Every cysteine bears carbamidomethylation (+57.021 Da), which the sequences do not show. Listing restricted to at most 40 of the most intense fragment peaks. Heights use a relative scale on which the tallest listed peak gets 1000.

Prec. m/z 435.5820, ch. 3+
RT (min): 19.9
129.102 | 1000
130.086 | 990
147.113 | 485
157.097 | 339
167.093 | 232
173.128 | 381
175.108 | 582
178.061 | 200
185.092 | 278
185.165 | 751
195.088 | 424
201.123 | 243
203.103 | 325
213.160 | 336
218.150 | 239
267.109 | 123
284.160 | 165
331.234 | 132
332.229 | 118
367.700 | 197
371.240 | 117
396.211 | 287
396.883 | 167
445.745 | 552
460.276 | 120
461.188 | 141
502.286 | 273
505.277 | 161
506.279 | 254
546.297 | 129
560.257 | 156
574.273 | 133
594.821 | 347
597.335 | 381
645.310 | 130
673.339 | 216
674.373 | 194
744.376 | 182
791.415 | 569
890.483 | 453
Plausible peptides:
1. TTVIVGHHQ[Deamidated]LAK 0.99
Chemical formula: C58H97N17O17; Calculated monoisotopic mass: 1303.7248 Da; Share of listed intensity explained: 77%; Observed mass: 1303.724 Da
Peak annotations: 129.102 (y1-H2O); 130.086 (y1-NH3); 147.113 (y1); 157.097 (int(VG)); 167.093 (int(GH-CO)); 175.108 (a2); 185.092 (b2-H2O); 185.165 (int(VI-CO)); 195.088 (int(GH)); 201.123 (y2-NH3); 203.103 (b2); 213.160 (int(VI)); 218.150 (y2); 267.109 (int(HQ[Deamidated])); 284.160 (b3-H2O); 331.234 (y3); 367.700 (y6²⁺); 396.211 (y7²⁺); 445.745 (y8²⁺); 460.276 (y4); 461.188 (int(GHHQ[Deamidated])); 502.286 (y9²⁺); 597.335 (y5); 791.415 (y7); 890.483 (y8)

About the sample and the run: The sample under study is from Homo sapiens. Sample details: clinical group: histologically normal; time: fetal; material: testis; extract: basic reversed-phase peptide fractionation; method: basic reversed-phase fractionation, LTQ Orbitrap Elite; fraction: 19. Digestion of the proteins employed trypsin. Fragmentation technique: HCD.